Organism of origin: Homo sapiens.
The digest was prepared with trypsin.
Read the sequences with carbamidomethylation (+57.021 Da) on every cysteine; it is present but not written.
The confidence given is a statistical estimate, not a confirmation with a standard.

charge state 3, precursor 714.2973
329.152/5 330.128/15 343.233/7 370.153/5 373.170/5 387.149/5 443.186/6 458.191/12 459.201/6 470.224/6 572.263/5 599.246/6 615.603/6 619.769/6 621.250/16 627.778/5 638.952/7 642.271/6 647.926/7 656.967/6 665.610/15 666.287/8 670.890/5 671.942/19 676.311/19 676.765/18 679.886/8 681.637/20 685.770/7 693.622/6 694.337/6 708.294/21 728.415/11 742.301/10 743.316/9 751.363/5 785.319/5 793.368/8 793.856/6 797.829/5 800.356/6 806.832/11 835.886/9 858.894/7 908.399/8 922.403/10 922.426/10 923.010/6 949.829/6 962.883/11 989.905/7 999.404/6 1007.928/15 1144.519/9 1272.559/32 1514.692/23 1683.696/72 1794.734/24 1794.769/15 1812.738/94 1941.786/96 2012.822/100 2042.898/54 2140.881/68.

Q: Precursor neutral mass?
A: 2139.870 Da, found by subtracting 1.00728 from the m/z and multiplying the difference by 3.

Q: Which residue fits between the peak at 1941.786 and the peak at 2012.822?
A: Difference 71.036, in line with alanine (A) (residue mass 71.037).

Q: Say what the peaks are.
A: 343.233 -> y3; 621.250 -> y10²⁺; 685.770 -> y11²⁺; 806.832 -> y13²⁺; 1683.696 -> y14; 1812.738 -> y15; 1941.786 -> y16; 2012.822 -> y17; 458.191 -> b5; 572.263 -> y10-H3PO4²⁺; 1272.559 -> y11-H3PO4; 676.765 -> y11-H2O²⁺; 1514.692 -> y13-H3PO4; 797.829 -> y13-H2O²⁺; 793.368 -> y14-H3PO4²⁺; 1794.734 -> y15-H2O; 922.403 -> y16-H3PO4²⁺; 962.883 -> y16-NH3²⁺; 681.637 -> parent-H3PO4³⁺; 708.294 -> parent-H2O³⁺; 2140.881 -> parent; 330.128 -> int AEE

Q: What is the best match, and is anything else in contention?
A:
1) GAAEEAELEDS(+79.97)DDEEKPVK (prob. 0.99)

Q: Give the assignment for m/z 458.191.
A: m/z 458.191: b5, the first 5 residues (GAAEE), charge 1+.

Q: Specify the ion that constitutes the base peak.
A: Peak m/z 2012.822 -> y17: the last 17 residues (AEEAELEDSDDEEKPVK), charge 1+.